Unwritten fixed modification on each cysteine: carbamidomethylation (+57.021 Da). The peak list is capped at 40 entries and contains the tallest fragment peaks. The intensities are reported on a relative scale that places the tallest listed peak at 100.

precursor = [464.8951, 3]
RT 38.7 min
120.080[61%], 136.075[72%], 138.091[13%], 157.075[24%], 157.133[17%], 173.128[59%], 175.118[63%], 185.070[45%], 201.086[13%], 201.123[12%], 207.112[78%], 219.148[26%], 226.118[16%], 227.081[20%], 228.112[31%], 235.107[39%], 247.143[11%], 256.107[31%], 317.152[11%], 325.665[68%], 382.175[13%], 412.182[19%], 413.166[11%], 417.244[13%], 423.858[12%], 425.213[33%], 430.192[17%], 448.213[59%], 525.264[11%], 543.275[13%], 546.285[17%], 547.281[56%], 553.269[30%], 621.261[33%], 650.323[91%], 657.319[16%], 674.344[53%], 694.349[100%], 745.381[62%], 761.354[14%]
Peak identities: 175.118 y1+ +R, 425.213 y3+ +SY, 553.269 y4+ +Q, 650.323 y5+ +P, 325.665 y5++, 430.192 b4+, 543.275 b5+ +I, 317.152 y5-NH3++, 761.354 y6-H2O+, 412.182 b4-H2O+, 413.166 b4-NH3+, 525.264 b5-H2O+, 136.075 Y immonium
Proposed peptides:
- QETAIAEPQSYR: 99%
Chemical formula: C59H93N17O22
Monoisotopic mass: 1391.6681 Da
Error: -3.3 ppm
Backbone bonds with an ion: 6 of 11
Source protein: Uncharacterized protein (NVIE_005330, A0A060HDC1)
Protein positions: 416-427
Neutral mass: 1391.663 Da
Order taken from the database: Q1-A4, A6-E7, S10-Y11

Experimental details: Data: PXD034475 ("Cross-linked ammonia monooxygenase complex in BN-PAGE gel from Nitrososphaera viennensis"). Taxon: Nitrososphaera viennensis EN76. Sample conditions: strain: EN76; material: membrane protein complex (ammonia monooxygenase band); treatment: DSSO cross-linking; medium: freshwater medium with ammonium chloride and pyruvate, continuous culture; extract: DDM membrane extract, BN-PAGE band 7. Protein cleavage by trypsin. Fragmentation: HCD; instrument: Q Exactive HF.